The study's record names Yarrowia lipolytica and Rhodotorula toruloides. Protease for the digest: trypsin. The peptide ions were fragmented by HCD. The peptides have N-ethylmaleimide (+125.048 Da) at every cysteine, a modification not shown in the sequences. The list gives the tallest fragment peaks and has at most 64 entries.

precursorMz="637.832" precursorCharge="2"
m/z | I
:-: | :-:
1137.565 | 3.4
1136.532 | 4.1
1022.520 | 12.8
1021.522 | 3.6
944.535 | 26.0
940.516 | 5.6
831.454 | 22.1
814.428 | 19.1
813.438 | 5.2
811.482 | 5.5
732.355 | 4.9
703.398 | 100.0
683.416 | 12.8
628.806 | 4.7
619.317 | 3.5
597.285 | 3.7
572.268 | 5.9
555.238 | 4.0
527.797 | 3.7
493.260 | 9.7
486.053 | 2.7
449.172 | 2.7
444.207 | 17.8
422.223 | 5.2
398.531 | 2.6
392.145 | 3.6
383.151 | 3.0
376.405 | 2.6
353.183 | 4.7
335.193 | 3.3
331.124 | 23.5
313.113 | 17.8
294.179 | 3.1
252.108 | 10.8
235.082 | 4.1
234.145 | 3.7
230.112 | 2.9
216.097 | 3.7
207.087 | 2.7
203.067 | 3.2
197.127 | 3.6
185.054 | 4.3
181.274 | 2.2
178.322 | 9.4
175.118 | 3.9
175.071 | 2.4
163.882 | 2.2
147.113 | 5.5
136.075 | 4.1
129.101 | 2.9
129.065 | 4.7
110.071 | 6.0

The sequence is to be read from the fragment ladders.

The 2+ precursor at m/z 637.832 corresponds to a neutral mass of 1273.649 Da.

For the y series, read from the C-terminus and start from water plus a proton (19.018):
y1 147.113: +128.095 = K
y2 234.145: +87.032 = S
y3 335.193: +101.048 = T
y4 422.223: +87.030 = S
y5 493.260: +71.037 = A
y7 703.398: +210.138 = possibly L/I + P
y8 831.454: +128.056 = Q
y9 944.535: +113.081 = L/I
From the end of the y ladder to the whole peptide (MH+): 330.12 = an unread stretch

In the b series, reading runs from the N-terminus and begins at a proton (1.007):
b2 203.067: +202.060 = possibly A + M, or D + S
b3 331.124: +128.057 = Q
b4 444.207: +113.083 = L/I
b5 572.268: +128.061 = Q

Partial sequence: {202.060}QLQ{210.138}ASTSK. L = Leu or Ile.

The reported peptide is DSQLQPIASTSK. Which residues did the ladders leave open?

DS weighs 202.059, for the gap of 202.060.
PI weighs 210.137, for the gap of 210.138.
Calculated mass 1273.651 Da; observed 1273.649 Da.

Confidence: 0.99
Matched peaks:
129.101	y(1)-H2O
147.113	y(1)
175.071	a(2)
185.054	b(2)-H2O
203.067	b(2)
216.097	internal SQ
234.145	y(2)
313.113	b(3)-H2O
331.124	b(3)
335.193	y(3)
422.223	y(4)
444.207	b(4)
493.260	y(5)
527.797	y(10)-H2O²⁺
555.238	b(5)-NH3
572.268	b(5)
703.398	y(7)
813.438	y(8)-H2O
814.428	y(8)-NH3
831.454	y(8)
944.535	y(9)